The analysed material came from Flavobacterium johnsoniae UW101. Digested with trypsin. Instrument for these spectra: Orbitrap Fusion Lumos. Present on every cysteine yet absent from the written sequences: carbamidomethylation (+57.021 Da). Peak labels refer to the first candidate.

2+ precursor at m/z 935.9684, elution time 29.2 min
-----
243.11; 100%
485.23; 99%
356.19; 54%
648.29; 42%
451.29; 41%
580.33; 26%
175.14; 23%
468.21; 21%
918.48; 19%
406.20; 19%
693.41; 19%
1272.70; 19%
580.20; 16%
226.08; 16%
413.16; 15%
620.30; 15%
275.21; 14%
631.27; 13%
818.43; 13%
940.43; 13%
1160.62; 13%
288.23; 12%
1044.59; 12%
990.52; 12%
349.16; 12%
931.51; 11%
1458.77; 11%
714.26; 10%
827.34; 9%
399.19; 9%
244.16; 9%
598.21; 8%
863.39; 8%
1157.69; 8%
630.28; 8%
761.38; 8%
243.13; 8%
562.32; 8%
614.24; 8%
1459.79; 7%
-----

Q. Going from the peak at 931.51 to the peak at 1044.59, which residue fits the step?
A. A difference of 113.08 is observed; it matches leucine or isoleucine (L/I), residue mass 113.08.

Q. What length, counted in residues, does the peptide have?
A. 15 residues.

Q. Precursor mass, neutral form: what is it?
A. The expression (m/z − 1.00728) × 2 evaluates to 1869.922 Da.

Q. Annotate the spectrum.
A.
275.21,y2
818.43,y7
931.51,y8
1044.59,y9
1157.69,y10
1272.70,y11
1458.77,y12
413.16,b3
714.26,b5
827.34,b6
940.43,b7
349.16,b3-CH4SO

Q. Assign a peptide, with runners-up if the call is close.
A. M(+15.99)QHWDILLSNQVDKK
How sure: 99%

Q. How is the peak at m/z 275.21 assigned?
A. For m/z 275.21, the assignment is y2: the last 2 residues (KK), charge 1+.

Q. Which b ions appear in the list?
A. b3, b5, b6 and b7.

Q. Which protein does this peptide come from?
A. ABC transporter related (Fjoh_2622, A5FGL8), residues 1 to 15.

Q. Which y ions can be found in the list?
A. y2, y7, y8, y9, y10, y11 and y12.